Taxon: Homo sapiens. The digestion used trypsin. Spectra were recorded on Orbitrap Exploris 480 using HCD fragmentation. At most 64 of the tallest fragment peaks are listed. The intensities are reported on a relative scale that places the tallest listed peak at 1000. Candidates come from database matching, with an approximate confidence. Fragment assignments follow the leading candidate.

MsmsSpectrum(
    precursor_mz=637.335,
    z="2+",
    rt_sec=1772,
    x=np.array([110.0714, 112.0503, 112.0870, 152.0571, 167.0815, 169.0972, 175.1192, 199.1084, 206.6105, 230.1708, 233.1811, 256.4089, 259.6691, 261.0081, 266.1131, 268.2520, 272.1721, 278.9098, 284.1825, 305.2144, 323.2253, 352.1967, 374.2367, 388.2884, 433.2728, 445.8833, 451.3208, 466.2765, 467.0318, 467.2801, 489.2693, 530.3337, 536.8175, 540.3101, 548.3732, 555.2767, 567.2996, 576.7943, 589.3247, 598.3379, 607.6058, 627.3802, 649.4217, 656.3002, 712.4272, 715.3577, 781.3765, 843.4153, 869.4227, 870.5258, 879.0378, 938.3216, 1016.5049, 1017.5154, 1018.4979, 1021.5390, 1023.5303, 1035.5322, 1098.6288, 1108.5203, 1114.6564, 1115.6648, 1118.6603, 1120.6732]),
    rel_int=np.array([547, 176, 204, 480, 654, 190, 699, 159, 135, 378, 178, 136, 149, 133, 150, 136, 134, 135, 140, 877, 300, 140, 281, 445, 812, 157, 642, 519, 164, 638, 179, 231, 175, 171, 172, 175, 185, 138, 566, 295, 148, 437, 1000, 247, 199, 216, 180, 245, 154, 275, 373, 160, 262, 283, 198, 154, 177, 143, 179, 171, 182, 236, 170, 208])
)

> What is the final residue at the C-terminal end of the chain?
R = arginine.

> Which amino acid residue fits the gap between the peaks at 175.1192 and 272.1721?
The difference is 97.0529, which corresponds to proline (P), residue mass 97.0528.

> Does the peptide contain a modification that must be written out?
Yes. Present: a TMTpro tag on the N-terminus and phosphorylation on T4.

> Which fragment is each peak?
175.1192  y1
272.1721  y2
466.2765  y4
433.2728  b1
627.3802  b3
352.1967  y3-NH3
112.0870  Imm-R-NH3
305.2144  tag ion

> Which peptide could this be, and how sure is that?
(tmtpro)-QPPT(ph)PPPR, probability 99%